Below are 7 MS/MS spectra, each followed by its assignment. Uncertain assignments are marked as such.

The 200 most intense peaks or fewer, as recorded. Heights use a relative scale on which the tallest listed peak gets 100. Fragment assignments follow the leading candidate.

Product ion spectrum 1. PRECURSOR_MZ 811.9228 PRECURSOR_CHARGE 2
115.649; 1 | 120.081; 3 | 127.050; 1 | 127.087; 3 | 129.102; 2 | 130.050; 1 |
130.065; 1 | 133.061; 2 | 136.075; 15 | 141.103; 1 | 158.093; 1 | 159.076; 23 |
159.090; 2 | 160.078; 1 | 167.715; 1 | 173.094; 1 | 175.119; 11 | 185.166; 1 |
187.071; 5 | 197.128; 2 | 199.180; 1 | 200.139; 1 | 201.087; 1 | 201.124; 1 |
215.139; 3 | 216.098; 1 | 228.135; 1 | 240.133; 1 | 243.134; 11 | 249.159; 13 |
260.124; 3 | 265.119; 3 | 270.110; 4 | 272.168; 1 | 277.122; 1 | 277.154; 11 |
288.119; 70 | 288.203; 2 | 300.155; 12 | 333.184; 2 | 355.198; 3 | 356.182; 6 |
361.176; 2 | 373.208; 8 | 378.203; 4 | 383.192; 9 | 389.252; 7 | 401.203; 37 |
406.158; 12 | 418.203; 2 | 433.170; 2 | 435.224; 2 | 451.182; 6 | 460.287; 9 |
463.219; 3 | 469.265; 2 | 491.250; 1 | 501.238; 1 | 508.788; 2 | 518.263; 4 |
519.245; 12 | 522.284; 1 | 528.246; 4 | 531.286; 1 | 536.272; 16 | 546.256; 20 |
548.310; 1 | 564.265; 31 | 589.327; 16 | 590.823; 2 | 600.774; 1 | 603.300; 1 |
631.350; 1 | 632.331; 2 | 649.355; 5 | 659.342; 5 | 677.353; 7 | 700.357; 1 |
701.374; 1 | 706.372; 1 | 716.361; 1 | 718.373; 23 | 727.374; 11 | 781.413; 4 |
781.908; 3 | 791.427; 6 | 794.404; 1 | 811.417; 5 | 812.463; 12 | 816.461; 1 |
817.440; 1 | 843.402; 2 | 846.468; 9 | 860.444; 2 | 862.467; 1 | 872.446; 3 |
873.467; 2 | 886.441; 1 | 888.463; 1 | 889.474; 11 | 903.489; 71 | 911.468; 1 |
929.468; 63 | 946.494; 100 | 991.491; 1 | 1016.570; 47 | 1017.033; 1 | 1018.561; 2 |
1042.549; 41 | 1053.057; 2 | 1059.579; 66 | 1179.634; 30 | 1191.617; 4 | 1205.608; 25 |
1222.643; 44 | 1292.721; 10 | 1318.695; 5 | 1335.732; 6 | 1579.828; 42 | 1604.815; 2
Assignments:
m/z 175.119: y1+
m/z 288.203: y2+
m/z 389.252: y3+
m/z 460.287: y4+
m/z 589.327: y5+
m/z 718.373: y6+
m/z 889.474: y7+
m/z 946.494: y8+
m/z 1059.579: y9+
m/z 1222.643: y10+
m/z 1335.732: y11+
m/z 159.076: b2+
m/z 288.119: b3+
m/z 401.203: b4+
m/z 564.265: b5+
m/z 677.353: b6+
m/z 158.093: y1-NH3+
m/z 700.357: y6-H2O+
m/z 872.446: y7-NH3+
m/z 929.468: y8-NH3+
m/z 1042.549: y9-NH3+
m/z 1205.608: y10-NH3+
m/z 1318.695: y11-NH3+
m/z 270.110: b3-H2O+
m/z 383.192: b4-H2O+
m/z 546.256: b5-H2O+
m/z 659.342: b6-H2O+
m/z 716.361: b7-H2O+
m/z 260.124: a3+
m/z 373.208: a4+
m/z 536.272: a5+
m/z 649.355: a6+
m/z 173.094: internal AT
m/z 187.071: internal GE
m/z 197.128: internal TL-H2O
m/z 201.087: internal EA
m/z 215.139: internal TL
m/z 243.134: internal EL
m/z 249.159: internal LY-CO
m/z 277.154: internal LY
m/z 300.155: internal GEL
m/z 463.219: internal GELY
m/z 136.075: Y immonium
m/z 160.078: b2+ iso1
Peptide: TGELYIGK(+43.01)EEATLR, 0.90
Modifications: carbamylation on K8 | Elemental formula: C70H115N19O25 | Theoretical neutral mass: 1621.8312 Da | Error: -0.1 ppm | Precursor neutral mass: 1621.831 Da

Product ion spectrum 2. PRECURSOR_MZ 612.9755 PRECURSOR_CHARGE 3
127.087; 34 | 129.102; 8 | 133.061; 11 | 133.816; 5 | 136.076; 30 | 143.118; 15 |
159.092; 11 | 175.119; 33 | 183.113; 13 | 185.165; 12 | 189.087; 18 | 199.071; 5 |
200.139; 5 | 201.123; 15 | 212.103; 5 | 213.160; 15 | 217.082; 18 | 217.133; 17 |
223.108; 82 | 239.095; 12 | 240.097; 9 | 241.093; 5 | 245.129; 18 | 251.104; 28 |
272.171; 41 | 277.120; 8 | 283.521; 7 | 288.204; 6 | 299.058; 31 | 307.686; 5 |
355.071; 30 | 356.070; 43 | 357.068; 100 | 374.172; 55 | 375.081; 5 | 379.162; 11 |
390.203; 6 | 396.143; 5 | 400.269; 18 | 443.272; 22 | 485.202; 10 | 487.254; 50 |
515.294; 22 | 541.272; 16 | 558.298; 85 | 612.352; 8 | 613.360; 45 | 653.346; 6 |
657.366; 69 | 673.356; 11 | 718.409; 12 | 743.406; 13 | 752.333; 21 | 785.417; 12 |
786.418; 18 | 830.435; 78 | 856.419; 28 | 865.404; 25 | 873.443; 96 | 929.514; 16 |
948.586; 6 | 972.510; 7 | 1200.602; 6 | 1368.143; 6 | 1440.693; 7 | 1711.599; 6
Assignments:
m/z 175.119: y1+
m/z 272.171: y2+
m/z 443.272: y3+
m/z 558.298: y4+
m/z 657.366: y5+
m/z 786.418: y6+
m/z 873.443: y7+
m/z 972.510: y8+
m/z 251.104: b2+
m/z 379.162: b3+
m/z 752.333: b6+
m/z 865.404: b7+
m/z 541.272: y4-NH3+
m/z 856.419: y7-NH3+
m/z 223.108: a2+
m/z 185.165: internal LV-CO
m/z 189.087: internal SE-CO
m/z 199.071: internal SE-H2O
m/z 213.160: internal LV
m/z 217.082: internal SE
m/z 217.133: internal PF-CO
m/z 245.129: internal PF
m/z 277.120: internal FE
m/z 374.172: internal PFE
m/z 390.203: internal FEL
m/z 487.254: internal PFEL
m/z 673.356: internal PFELVS
m/z 136.076: Y immonium
Peptide: SYQPFELVSEVDK(+43.01)PR, 0.90
Modifications: carbamylation on K13 | Elemental formula: C82H125N21O27 | Theoretical neutral mass: 1835.9054 Da | Error: -0.4 ppm | Precursor neutral mass: 1835.905 Da

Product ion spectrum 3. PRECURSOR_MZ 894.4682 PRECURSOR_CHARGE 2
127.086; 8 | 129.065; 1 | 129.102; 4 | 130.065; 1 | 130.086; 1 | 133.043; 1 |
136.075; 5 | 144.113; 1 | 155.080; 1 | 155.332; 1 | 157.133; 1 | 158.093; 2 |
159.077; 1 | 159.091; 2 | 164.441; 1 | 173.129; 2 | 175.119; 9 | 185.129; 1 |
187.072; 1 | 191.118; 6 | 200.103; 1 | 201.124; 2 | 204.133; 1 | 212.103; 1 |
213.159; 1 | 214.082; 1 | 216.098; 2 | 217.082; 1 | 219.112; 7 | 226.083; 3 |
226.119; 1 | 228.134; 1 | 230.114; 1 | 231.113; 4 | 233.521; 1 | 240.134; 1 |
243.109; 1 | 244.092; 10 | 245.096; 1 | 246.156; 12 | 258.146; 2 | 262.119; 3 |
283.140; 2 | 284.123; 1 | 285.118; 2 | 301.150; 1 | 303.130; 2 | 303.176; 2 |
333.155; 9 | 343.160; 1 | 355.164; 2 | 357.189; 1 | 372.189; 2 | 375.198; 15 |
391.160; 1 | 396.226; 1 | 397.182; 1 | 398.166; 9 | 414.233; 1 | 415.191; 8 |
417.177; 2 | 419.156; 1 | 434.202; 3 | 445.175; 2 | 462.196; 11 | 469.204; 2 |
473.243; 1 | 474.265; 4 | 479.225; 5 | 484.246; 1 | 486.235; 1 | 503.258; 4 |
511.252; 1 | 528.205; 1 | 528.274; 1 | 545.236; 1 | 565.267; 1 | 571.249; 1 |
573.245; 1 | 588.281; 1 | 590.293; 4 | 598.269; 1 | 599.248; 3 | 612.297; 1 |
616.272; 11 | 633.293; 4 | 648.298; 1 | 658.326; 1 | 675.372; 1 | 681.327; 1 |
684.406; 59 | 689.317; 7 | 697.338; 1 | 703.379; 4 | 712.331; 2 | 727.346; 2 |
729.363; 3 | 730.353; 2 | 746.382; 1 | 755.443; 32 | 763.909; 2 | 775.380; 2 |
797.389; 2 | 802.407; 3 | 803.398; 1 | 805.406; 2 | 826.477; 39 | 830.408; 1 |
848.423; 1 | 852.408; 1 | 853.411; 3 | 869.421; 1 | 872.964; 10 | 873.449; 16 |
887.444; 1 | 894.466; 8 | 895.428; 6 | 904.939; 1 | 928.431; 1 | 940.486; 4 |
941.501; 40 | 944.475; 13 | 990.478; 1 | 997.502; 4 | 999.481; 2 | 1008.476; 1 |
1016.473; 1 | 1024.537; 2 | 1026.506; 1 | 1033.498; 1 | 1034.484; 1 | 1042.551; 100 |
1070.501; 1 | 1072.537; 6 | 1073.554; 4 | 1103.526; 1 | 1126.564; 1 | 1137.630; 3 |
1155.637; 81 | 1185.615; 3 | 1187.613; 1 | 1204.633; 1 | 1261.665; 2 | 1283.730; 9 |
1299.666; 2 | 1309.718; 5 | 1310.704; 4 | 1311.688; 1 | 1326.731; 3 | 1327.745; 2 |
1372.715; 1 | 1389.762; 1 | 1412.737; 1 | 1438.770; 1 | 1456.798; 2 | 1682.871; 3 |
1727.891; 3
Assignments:
m/z 175.119: y1+
m/z 246.156: y2+
m/z 375.198: y3+
m/z 474.265: y4+
m/z 684.406: y6+
m/z 755.443: y7+
m/z 826.477: y8+
m/z 941.501: y9+
m/z 1042.551: y10+
m/z 1155.637: y11+
m/z 1326.731: y12+
m/z 219.112: b2+
m/z 333.155: b3+
m/z 462.196: b4+
m/z 633.293: b5+
m/z 746.382: b6+
m/z 1033.498: b9+
m/z 158.093: y1-NH3+
m/z 357.189: y3-H2O+
m/z 1024.537: y10-H2O+
m/z 1137.630: y11-H2O+
m/z 1309.718: y12-NH3+
m/z 1438.770: y13-NH3+
m/z 445.175: b4-NH3+
m/z 616.272: b5-NH3+
m/z 729.363: b6-NH3+
m/z 830.408: b7-NH3+
m/z 1016.473: b9-NH3+
m/z 191.118: a2+
m/z 434.202: a4+
m/z 894.466: prec++
m/z 159.077: internal DA-CO
m/z 187.072: internal DA
m/z 213.159: internal LV
m/z 216.098: internal NE-CO
m/z 217.082: internal TD
m/z 226.083: internal NE-H2O
m/z 240.134: internal AAP
m/z 244.092: internal NE
m/z 262.119: internal FN
m/z 283.140: internal EK(+43.01)-H2O
m/z 301.150: internal EK(+43.01)
m/z 355.164: internal DAAP
m/z 391.160: internal FNE
m/z 396.226: internal EK(+43.01)L-H2O
m/z 397.182: internal NEK(+43.01)-H2O
m/z 414.233: internal EK(+43.01)L
m/z 415.191: internal NEK(+43.01)
m/z 528.274: internal NEK(+43.01)L
m/z 245.096: internal NE iso1
m/z 1327.745: y12+ iso1
Peptide: AFNEK(+43.01)LTDAAPLVEAR, 0.90
Modifications: carbamylation on K5 | Elemental formula: C78H126N22O26 | Theoretical neutral mass: 1786.9214 Da | Error: +0.3 ppm | Species: Pseudomonas aeruginosa | Precursor neutral mass: 1786.922 Da

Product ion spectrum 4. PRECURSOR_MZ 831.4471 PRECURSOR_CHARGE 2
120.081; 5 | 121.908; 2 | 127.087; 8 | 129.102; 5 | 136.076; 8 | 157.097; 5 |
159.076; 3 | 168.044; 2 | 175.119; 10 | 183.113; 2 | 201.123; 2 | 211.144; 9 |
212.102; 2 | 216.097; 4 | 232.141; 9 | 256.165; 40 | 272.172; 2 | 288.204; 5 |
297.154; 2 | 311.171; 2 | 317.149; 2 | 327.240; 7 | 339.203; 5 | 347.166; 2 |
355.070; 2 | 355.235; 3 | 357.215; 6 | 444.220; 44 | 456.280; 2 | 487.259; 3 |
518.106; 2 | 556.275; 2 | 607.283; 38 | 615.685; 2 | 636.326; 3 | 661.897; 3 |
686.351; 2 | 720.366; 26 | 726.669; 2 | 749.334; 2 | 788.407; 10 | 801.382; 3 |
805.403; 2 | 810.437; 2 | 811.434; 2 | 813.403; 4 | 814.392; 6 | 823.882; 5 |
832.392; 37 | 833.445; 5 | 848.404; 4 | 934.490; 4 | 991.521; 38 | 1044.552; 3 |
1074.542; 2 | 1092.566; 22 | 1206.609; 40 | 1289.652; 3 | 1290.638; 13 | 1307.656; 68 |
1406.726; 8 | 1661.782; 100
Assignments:
m/z 175.119: y1+
m/z 347.166: y2+
m/z 444.220: y3+
m/z 607.283: y4+
m/z 720.366: y5+
m/z 833.445: y6+
m/z 934.490: y7+
m/z 991.521: y8+
m/z 1092.566: y9+
m/z 1206.609: y10+
m/z 1307.656: y11+
m/z 1406.726: y12+
m/z 157.097: b2+
m/z 256.165: b3+
m/z 355.235: b4+
m/z 456.280: b5+
m/z 487.259: y8-H2O++
m/z 1289.652: y11-H2O+
m/z 1290.638: y11-NH3+
m/z 811.434: b9-H2O+
m/z 129.102: a2+
m/z 327.240: a4+
m/z 159.076: internal TG
m/z 183.113: internal VT-H2O
m/z 201.123: internal VT
m/z 216.097: internal TN
m/z 357.215: internal GVVT
m/z 136.076: Y immonium
Peptide: VGVVTNTGTIIYPD(+57.02)R, 0.75
Precursor neutral mass: 1660.880 Da

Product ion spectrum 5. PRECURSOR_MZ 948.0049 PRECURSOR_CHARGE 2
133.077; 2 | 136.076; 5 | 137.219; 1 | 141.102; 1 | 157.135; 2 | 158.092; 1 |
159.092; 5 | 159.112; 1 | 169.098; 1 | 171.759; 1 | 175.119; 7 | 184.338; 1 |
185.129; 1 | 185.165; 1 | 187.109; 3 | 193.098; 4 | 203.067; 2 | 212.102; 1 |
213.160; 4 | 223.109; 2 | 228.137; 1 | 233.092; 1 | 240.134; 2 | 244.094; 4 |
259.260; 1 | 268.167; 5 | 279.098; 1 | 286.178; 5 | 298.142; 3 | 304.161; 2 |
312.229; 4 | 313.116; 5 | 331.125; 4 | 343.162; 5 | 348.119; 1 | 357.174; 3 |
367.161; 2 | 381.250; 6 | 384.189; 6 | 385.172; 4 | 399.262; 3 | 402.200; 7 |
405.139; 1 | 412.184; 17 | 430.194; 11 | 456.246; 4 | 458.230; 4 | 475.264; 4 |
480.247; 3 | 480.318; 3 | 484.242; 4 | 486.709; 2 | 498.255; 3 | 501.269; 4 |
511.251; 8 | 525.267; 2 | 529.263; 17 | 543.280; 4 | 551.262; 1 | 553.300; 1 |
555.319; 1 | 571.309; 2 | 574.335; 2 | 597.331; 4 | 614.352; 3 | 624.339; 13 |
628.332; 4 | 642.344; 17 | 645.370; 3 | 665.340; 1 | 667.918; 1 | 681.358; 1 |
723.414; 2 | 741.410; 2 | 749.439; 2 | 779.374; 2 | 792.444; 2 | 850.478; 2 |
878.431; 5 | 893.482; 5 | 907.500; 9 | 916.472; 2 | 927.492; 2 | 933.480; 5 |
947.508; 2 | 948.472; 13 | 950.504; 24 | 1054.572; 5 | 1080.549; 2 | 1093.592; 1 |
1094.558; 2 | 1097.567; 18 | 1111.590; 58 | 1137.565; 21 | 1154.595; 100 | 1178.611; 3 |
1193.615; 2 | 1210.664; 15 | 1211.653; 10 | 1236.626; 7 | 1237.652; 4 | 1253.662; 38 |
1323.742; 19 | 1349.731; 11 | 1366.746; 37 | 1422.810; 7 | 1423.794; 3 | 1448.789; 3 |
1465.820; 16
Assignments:
m/z 175.119: y1+
m/z 304.161: y2+
m/z 475.264: y3+
m/z 574.335: y4+
m/z 645.370: y5+
m/z 792.444: y6+
m/z 893.482: y7+
m/z 950.504: y8+
m/z 1097.567: y9+
m/z 1154.595: y10+
m/z 1253.662: y11+
m/z 1366.746: y12+
m/z 1465.820: y13+
m/z 244.094: b3+
m/z 331.125: b4+
m/z 430.194: b5+
m/z 529.263: b6+
m/z 642.344: b7+
m/z 741.410: b8+
m/z 158.092: y1-NH3+
m/z 458.230: y3-NH3+
m/z 628.332: y5-NH3+
m/z 933.480: y8-NH3+
m/z 1080.549: y9-NH3+
m/z 1137.565: y10-NH3+
m/z 1236.626: y11-NH3+
m/z 1349.731: y12-NH3+
m/z 1448.789: y13-NH3+
m/z 313.116: b4-H2O+
m/z 412.184: b5-H2O+
m/z 511.251: b6-H2O+
m/z 624.339: b7-H2O+
m/z 723.414: b8-H2O+
m/z 927.492: b10-H2O+
m/z 402.200: a5+
m/z 501.269: a6+
m/z 614.352: a7+
m/z 159.112: internal SV-CO
m/z 169.098: internal SV-H2O
m/z 185.165: internal VL-CO
m/z 187.109: internal SV
m/z 203.067: internal DS
m/z 213.160: internal VL
m/z 268.167: internal SVV-H2O
m/z 286.178: internal SVV
m/z 312.229: internal VVL
m/z 399.262: internal SVVL
Peptide: AGDSVVLVGFGTFAVK(+43.01)ER, 0.90
Modifications: carbamylation on K16 | Elemental formula: C85H135N23O26 | Theoretical neutral mass: 1893.9949 Da | Error: +0.2 ppm | Species: Pseudomonas aeruginosa | Precursor neutral mass: 1893.995 Da

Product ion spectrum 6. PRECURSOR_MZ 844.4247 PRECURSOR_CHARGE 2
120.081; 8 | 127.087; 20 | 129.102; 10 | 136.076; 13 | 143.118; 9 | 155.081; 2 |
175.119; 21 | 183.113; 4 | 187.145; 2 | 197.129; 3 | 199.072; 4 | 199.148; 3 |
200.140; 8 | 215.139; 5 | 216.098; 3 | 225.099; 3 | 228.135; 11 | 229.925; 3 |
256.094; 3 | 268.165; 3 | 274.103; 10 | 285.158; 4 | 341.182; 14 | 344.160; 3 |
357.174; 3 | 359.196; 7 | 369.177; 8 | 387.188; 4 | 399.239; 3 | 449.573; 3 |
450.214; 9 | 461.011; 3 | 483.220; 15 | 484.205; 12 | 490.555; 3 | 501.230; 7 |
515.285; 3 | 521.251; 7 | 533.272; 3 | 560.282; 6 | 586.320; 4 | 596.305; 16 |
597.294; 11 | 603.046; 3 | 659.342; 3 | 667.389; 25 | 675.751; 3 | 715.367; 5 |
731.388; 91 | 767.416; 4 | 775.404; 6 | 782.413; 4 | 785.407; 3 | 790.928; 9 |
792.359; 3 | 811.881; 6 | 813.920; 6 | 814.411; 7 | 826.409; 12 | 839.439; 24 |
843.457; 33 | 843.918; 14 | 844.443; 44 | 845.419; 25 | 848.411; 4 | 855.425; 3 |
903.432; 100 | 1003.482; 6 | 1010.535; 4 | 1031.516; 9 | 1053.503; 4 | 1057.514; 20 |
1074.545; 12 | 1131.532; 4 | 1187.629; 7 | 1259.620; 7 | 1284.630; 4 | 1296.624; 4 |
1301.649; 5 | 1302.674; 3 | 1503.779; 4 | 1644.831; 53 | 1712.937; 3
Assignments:
m/z 175.119: y1+
m/z 450.214: y3+
m/z 521.251: y4+
m/z 731.388: y6+
m/z 903.432: y8+
m/z 1074.545: y9+
m/z 1187.629: y10+
m/z 1301.649: y11+
m/z 274.103: b3+
m/z 387.188: b4+
m/z 501.230: b5+
m/z 785.407: b7+
m/z 667.389: y6-CH4SO+
m/z 782.413: y7-CH4SO+
m/z 839.439: y8-CH4SO+
m/z 1010.535: y9-CH4SO+
m/z 1057.514: y9-NH3+
m/z 1284.630: y11-NH3+
m/z 199.072: b2-H2O+
m/z 256.094: b3-H2O+
m/z 369.177: b4-H2O+
m/z 483.220: b5-H2O+
m/z 484.205: b5-NH3+
m/z 596.305: b6-H2O+
m/z 597.294: b6-NH3+
m/z 767.416: b7-H2O+
m/z 200.140: internal IN-CO
m/z 228.135: internal IN
m/z 285.158: internal GIN
m/z 344.160: internal K(+43.01)GD
Peptide: ESGINLK(+43.01)GDPLAM(+15.99)QR, 0.90
Modifications: carbamylation on K7 and oxidation on M13 | Elemental formula: C69H118N22O25S | Theoretical neutral mass: 1686.8359 Da | Error: -0.6 ppm | Species: Pseudomonas aeruginosa | Precursor neutral mass: 1686.835 Da

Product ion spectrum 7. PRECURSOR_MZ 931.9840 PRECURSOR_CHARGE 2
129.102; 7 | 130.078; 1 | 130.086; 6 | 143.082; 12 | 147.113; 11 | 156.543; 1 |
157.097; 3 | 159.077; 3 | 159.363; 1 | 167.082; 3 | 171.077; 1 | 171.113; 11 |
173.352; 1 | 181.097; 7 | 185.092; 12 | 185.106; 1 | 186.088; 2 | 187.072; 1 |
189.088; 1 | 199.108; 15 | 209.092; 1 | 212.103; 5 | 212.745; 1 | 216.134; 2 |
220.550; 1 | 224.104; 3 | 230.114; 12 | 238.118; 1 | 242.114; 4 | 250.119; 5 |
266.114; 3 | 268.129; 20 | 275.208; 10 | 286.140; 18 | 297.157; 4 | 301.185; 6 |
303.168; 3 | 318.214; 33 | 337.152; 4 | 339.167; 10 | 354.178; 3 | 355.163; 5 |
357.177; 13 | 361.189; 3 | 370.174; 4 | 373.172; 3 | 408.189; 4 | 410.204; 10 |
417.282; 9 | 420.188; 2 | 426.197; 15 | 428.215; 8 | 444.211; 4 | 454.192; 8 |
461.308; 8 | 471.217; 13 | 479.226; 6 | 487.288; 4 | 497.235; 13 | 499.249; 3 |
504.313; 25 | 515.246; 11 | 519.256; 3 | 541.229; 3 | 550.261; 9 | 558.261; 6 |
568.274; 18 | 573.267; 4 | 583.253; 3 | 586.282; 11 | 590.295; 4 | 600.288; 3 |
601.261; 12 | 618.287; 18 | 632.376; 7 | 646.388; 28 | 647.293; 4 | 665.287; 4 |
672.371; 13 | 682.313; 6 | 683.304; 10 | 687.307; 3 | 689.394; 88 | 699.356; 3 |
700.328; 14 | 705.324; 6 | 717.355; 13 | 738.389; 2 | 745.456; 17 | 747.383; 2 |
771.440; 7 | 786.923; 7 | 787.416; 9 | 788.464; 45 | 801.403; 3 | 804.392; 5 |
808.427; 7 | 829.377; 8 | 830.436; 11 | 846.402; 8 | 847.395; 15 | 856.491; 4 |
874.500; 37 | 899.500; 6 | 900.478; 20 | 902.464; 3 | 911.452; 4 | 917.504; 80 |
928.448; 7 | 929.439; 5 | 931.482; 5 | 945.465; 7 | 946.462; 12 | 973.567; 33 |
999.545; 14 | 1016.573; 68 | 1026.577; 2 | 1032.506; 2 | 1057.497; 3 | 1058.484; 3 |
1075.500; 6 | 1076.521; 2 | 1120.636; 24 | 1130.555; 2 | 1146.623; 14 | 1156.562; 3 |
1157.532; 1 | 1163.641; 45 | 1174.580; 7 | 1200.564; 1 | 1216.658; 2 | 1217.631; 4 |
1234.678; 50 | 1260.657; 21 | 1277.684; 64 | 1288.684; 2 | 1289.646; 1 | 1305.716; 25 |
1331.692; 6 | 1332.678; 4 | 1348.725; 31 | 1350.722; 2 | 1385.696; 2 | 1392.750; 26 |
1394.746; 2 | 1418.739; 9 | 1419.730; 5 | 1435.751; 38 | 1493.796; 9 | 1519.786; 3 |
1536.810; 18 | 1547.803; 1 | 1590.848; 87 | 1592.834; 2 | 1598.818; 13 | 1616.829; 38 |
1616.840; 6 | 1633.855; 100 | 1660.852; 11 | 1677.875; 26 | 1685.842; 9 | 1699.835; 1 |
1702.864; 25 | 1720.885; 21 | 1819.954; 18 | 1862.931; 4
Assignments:
m/z 147.113: y1+
m/z 318.214: y2+
m/z 417.282: y3+
m/z 504.313: y4+
m/z 632.376: y5+
m/z 689.394: y6+
m/z 788.464: y7+
m/z 917.504: y8+
m/z 1016.573: y9+
m/z 1163.641: y10+
m/z 1277.684: y11+
m/z 1348.725: y12+
m/z 1435.751: y13+
m/z 1536.810: y14+
m/z 1633.855: y15+
m/z 1720.885: y16+
m/z 143.082: b2+
m/z 230.114: b3+
m/z 428.215: b5+
m/z 515.246: b6+
m/z 586.282: b7+
m/z 700.328: b8+
m/z 847.395: b9+
m/z 946.462: b10+
m/z 1075.500: b11+
m/z 1174.580: b12+
m/z 129.102: y1-H2O+
m/z 130.086: y1-NH3+
m/z 301.185: y2-NH3+
m/z 487.288: y4-NH3+
m/z 672.371: y6-NH3+
m/z 771.440: y7-NH3+
m/z 899.500: y8-H2O+
m/z 900.478: y8-NH3+
m/z 999.545: y9-NH3+
m/z 1146.623: y10-NH3+
m/z 1260.657: y11-NH3+
m/z 1331.692: y12-NH3+
m/z 1418.739: y13-NH3+
m/z 1519.786: y14-NH3+
m/z 1616.829: y15-NH3+
m/z 808.427: y15-H2O++
m/z 1702.864: y16-H2O+
m/z 212.103: b3-H2O+
m/z 410.204: b5-H2O+
m/z 497.235: b6-H2O+
m/z 568.274: b7-H2O+
m/z 682.313: b8-H2O+
m/z 683.304: b8-NH3+
m/z 829.377: b9-H2O+
m/z 928.448: b10-H2O+
m/z 929.439: b10-NH3+
m/z 1057.497: b11-H2O+
m/z 1058.484: b11-NH3+
m/z 1156.562: b12-H2O+
m/z 1699.835: b17-NH3+
m/z 157.097: internal VG
m/z 159.077: internal AS
m/z 167.082: internal SP-H2O
m/z 171.077: internal TS-H2O
m/z 171.113: internal PT-CO
m/z 181.097: internal PT-H2O
m/z 185.092: internal SP
m/z 186.088: internal AN
m/z 189.088: internal TS
m/z 199.108: internal PT
m/z 268.129: internal SPT-H2O
m/z 286.140: internal SPT
m/z 357.177: internal ASPT
m/z 361.189: internal NFV
m/z 373.172: internal SPTS
m/z 420.188: internal SANF
m/z 471.217: internal PTSAN
m/z 618.287: internal PTSANF
m/z 1419.730: y13-NH3+ iso1
Peptide: AASPTSANFVEVGQSVK(+43.01)K, 0.90
Modifications: carbamylation on K17 | Elemental formula: C80H131N23O28 | Theoretical neutral mass: 1861.9534 Da | Error: +0.0 ppm | Species: Pseudomonas aeruginosa | Precursor neutral mass: 1861.953 Da

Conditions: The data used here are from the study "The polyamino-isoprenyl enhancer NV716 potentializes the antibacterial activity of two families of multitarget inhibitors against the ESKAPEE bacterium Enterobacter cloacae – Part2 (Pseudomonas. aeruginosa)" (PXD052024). In terms of species, the sample is from Pseudomonas aeruginosa BWHPSA046. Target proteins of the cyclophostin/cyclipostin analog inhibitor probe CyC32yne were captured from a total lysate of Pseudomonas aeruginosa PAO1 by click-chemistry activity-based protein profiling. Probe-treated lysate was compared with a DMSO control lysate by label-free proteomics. Digestion of the proteins employed trypsin. Spectrometer: Q Exactive Plus. Where isotope peaks gave a fragment's charge, it was converted to its singly charged m/z.